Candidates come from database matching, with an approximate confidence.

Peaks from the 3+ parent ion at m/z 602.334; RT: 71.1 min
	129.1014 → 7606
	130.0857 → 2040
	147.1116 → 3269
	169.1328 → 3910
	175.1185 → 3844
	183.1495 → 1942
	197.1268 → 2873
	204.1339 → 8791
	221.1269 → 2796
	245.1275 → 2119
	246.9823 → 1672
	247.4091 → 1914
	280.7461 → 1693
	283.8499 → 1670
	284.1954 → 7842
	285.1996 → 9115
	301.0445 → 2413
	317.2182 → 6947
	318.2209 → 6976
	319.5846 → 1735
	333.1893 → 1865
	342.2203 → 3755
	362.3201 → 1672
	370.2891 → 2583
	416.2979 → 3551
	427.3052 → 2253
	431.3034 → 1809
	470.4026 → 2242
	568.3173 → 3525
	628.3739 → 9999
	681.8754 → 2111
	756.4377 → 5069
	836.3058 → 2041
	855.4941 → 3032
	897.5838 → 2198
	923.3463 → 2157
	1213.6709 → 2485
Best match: FPVTFSGTLVQPDKLR
Assignment confidence: fairly high, 90%
PTMs: none
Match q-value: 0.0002
Precursor neutral mass: 1803.980 Da
Residues the ladder does not order: F1-P2, V3-F5, S6-L9, P12-D13, K14-L15
Fragment ions: {"y_1": 175.1185, "b_2": 245.1275, "y_3": 416.2979, "y_5": 628.3739, "y_6": 756.4377, "y_7": 855.4941, "y_11": 1213.6709}

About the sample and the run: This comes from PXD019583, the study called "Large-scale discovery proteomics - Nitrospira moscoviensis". Source organism: Nitrospira moscoviensis. Recorded for this sample: run type: fraction series; strain: M-1; genome: NZ_CP011801.1; material: cells; medium: NOB mineral salts medium with nitrite; setting: membrane bioreactor, steady state; extract: soluble protein fraction, high pH reversed-phase fractionated; fraction: high pH fraction 7. Cleaved with trypsin. Measured on Q Exactive.